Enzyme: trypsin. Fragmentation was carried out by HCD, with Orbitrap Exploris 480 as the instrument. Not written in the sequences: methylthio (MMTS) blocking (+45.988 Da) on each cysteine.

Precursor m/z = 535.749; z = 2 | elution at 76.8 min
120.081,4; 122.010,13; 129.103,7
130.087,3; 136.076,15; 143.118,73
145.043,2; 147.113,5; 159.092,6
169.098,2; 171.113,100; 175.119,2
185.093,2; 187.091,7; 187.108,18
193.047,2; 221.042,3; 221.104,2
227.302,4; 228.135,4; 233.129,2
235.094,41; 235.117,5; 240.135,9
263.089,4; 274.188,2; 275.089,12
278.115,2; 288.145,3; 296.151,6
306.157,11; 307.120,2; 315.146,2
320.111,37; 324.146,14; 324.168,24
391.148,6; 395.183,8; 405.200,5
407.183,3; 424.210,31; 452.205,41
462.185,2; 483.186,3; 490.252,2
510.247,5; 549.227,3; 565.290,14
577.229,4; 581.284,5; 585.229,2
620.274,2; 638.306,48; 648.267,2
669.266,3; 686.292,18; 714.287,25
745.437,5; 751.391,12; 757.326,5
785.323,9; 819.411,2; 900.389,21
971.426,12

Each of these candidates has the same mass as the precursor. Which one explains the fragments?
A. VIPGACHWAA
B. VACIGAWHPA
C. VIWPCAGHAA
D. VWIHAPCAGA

Final answer: B, VACIGAWHPA. Matched b and y ion counts: 1 for A, 10 for B, 1 for C and 1 for D.

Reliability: 0.99
Assignments: a2 = 143.12; imm(W) = 159.09; y2-H2O = 169.10; b2 = 171.11; y2 = 187.11; int AC-CO = 193.05; int AC = 221.04; int CI-CO = 235.09; int HP = 235.12; int CI = 263.09; int WH-CO = 296.15; y3-H2O = 306.16; int GAW = 315.15; b3 = 320.11; int WH = 324.15; y3 = 324.17; int ACIG = 391.15; int AWH = 395.18; int GAWH = 452.21; y4 = 510.25; y5 = 581.28; y6 = 638.31; y7 = 751.39; y8 = 900.39; y9 = 971.43